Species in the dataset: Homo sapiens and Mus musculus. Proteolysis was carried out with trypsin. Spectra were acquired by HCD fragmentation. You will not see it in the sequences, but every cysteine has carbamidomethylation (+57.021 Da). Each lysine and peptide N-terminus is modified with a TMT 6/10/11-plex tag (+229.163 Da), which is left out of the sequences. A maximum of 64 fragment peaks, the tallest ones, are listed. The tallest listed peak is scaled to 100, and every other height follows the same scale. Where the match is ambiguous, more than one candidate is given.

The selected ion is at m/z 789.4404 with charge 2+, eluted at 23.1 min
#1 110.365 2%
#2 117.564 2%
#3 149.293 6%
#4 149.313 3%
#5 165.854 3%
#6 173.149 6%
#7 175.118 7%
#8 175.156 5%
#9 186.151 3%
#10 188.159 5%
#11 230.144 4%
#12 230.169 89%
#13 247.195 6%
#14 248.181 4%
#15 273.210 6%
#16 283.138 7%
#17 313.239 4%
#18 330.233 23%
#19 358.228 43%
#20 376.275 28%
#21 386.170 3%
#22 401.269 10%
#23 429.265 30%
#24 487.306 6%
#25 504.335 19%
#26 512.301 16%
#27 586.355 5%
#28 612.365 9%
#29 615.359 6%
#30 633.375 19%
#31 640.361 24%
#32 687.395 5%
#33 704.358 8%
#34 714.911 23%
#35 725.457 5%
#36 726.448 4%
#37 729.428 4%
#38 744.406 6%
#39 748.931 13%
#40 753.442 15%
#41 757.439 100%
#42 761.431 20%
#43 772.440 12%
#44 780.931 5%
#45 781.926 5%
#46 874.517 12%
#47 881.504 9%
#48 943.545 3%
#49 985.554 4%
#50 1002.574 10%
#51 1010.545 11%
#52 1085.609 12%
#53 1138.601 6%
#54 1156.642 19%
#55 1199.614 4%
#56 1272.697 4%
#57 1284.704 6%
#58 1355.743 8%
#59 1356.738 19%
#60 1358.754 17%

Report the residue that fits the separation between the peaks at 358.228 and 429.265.
The residue matching the gap of 71.037 is alanine (A), residue mass 71.037.

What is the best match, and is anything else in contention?
1) QAM[Oxidation]QIQEQK (near certain)

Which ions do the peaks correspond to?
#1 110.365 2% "?"
#2 117.564 2% "?"
#3 149.293 6% "?"
#4 149.313 3% "?"
#5 165.854 3% "?"
#6 173.149 6% "?"
#7 175.118 7% "?"
#8 175.156 5% "?"
#9 186.151 3% "?"
#10 188.159 5% "?"
#11 230.144 4% "?"
#12 230.169 89% "whole tag"
#13 247.195 6% "?"
#14 248.181 4% "?"
#15 273.210 6% "?"
#16 283.138 7% "?"
#17 313.239 4% "?"
#18 330.233 23% "a1"
#19 358.228 43% "b1"
#20 376.275 28% "y1"
#21 386.170 3% "?"
#22 401.269 10% "a2"
#23 429.265 30% "b2"
#24 487.306 6% "y2-17"
#25 504.335 19% "y2"
#26 512.301 16% "b3-64"
#27 586.355 5% "?"
#28 612.365 9% "?"
#29 615.359 6% "y3-18"
#30 633.375 19% "y3"
#31 640.361 24% "b4-64"
#32 687.395 5% "?"
#33 704.358 8% "b4"
#34 714.911 23% "?"
#35 725.457 5% "?"
#36 726.448 4% "?"
#37 729.428 4% "?"
#38 744.406 6% "y4-17"
#39 748.931 13% "?"
#40 753.442 15% "b5-64"
#41 757.439 100% "parent-64(2+)"
#42 761.431 20% "y4"
#43 772.440 12% "?"
#44 780.931 5% "parent-17(2+)"
#45 781.926 5% "?"
#46 874.517 12% "y5"
#47 881.504 9% "b6-64"
#48 943.545 3% "?"
#49 985.554 4% "y6-17"
#50 1002.574 10% "y6"
#51 1010.545 11% "b7-64"
#52 1085.609 12% "y7-64"
#53 1138.601 6% "b8-64"
#54 1156.642 19% "y8-64"
#55 1199.614 4% "?"
#56 1272.697 4% "?"
#57 1284.704 6% "?"
#58 1355.743 8% "?"
#59 1356.738 19% "?"
#60 1358.754 17% "?"

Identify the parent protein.
Structural maintenance of chromosomes protein 4 (Smc4, Q8CG47, Mus musculus), residues 787 to 795.

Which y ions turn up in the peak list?
y1, y2, y3, y4, y5 and y6.

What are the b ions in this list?
b1, b2 and b4.

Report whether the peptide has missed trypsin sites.
No missed cleavages.